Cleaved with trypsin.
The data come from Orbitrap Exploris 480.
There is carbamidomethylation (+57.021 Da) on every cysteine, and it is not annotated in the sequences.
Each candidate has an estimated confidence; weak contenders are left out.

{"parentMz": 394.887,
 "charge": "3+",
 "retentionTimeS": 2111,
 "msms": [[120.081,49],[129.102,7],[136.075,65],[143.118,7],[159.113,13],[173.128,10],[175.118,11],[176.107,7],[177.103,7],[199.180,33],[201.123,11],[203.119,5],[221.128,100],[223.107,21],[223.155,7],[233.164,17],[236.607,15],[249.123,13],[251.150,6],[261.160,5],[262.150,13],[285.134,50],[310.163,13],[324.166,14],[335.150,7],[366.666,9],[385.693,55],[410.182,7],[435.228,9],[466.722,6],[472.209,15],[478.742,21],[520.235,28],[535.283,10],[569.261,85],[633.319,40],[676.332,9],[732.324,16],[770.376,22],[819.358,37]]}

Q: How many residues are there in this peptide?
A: Residue count: 10.

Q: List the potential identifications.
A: LISVHIEESR
Reliability: confident, 99%

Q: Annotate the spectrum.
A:
* 175.118 = y1
* 262.150 = y2
* 520.235 = y4
* 633.319 = y5
* 770.376 = y6
* 385.693 = y6 2+
* 435.228 = y7 2+
* 478.742 = y8 2+
* 535.283 = y9 2+
* 199.180 = a2
* 324.166 = internal SVH
Looks chimeric with: TFLSYPHCR/3 at m/z 394.19, with b2 249.123, y2 335.150, y3 472.209, y4 569.261, y5 732.324, y6 819.358